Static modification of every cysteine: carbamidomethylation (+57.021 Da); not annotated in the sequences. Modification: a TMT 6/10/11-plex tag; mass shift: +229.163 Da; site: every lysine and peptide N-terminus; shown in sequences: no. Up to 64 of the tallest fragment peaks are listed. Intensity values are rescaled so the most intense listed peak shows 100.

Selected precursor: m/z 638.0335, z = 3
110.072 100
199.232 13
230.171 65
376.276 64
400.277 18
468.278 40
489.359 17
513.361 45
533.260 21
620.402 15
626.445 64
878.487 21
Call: IGILHGDVEEMLK
Posterior probability: 99%
PTMs: only the fixed ones; Precursor mass error: -6.2 ppm; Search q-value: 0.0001; Measured neutral mass: 1911.079 Da; Order not shown by the fragments: I1-G2, H5-D7
Peaks accounted for:
376.276,y1+ +K
489.359,y2+ +L
620.402,y3+ +M
878.487,y5+ +EE
400.277,b2+ +IG
513.361,b3+ +I
626.445,b4+ +L
468.278,b7++ +HGD
110.072,imm. H
230.171,tag ion

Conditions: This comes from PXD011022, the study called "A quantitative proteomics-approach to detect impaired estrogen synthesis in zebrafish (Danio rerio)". Derived from Danio rerio. Recorded for this sample: material: liver; time: 21 days exposure. Digestion: trypsin. The measurements were made on Q Exactive.